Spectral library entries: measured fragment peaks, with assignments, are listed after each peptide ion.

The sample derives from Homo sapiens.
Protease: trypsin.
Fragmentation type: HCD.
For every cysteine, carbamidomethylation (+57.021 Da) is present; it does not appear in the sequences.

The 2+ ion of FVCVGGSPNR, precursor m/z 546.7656
101.0709 6
110.0716 46
112.0873 7 immonium R-NH3
120.0811 80 immonium F
128.0700 5
129.1024 46
130.0866 12
133.0433 39 immonium C(cam)
136.0761 9
141.1015 6
143.1179 10
147.1128 19
155.0812 6
157.1336 12
158.0914 5 y1-NH3+
169.0971 8
173.1275 6
175.1191 33 y1+
183.1111 5
200.1380 5
209.1024 5
212.1020 5 int. PN
215.0835 6
219.1492 64 a2+
225.0981 12
232.1116 41 int. VC-CO
234.1434 5
247.1441 19 b2+
251.1477 5
260.1049 11 int. VC
269.1243 52
278.1533 8
288.1430 6
316.1656 15
324.1675 15
338.1795 6
369.1825 13
372.1700 17
375.1688 5
386.2141 9 y3+
392.1959 10
400.1625 16
407.1742 17 b3+
418.1769 8
432.1996 13
449.2190 16
513.7401 6
514.2401 7
528.2601 9
529.2391 9
530.2684 14 y5+
537.7622 7 parent-H2O++
570.2552 5
587.2897 100 y6+
618.2805 11
686.3581 42 y7+
714.3701 5
755.3402 12
827.4524 6
846.3883 76 y8+
868.4254 9
898.4896 6
908.4826 5
955.4493 9
Conf.: 99%

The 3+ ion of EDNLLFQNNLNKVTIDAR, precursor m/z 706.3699
120.0806 12 immonium F
129.1020 7
175.1183 7 y1+
199.1800 12 int. LL-CO
200.1383 9 int. NL-CO
227.0654 14 b2-H2O+
227.1743 8 int. LL
228.1331 6 int. NL
232.1397 8
245.0764 10 b2+
246.1555 97 y2+
276.1333 6 int. FQ
323.0968 8
341.1081 58 b3-H2O+
343.1607 6 int. DNL
346.1833 13
359.1188 32 b3+
361.1812 8 y3+
391.1596 7
409.1706 9
426.1971 31
427.1882 7
444.2070 15 a4+
454.1921 32 b4-H2O+
455.1858 6
470.2587 9
472.2025 17 b4+
493.2540 14
522.2532 11
540.2654 6
567.2767 8 b5-H2O+
575.3137 32 y5+
585.2868 8 b5+
617.3082 6
618.3676 7
629.3475 17 y11++
640.3162 6
674.3823 22 y6+
684.3776 13 y12-H2O++
684.8694 23 y12-NH3++
693.3763 23 y12++
749.3893 7
749.8875 8
756.3485 6
758.3950 9 y13-NH3++
766.9105 100 y13++
802.4766 7 y7+
814.9426 10 y14-NH3++
815.4258 8
823.4525 68 y14++
828.9435 6
862.4443 8
879.9922 9 y15++
880.4895 15 y15++ isotope
883.4034 8
916.5214 20 y8+
937.0092 6 y16++
975.5163 6
1029.6050 8 y9+
1143.6488 7 y10+
1257.6948 7 y11+
1258.6698 7
1287.6720 11
1400.7467 7
Conf.: 99%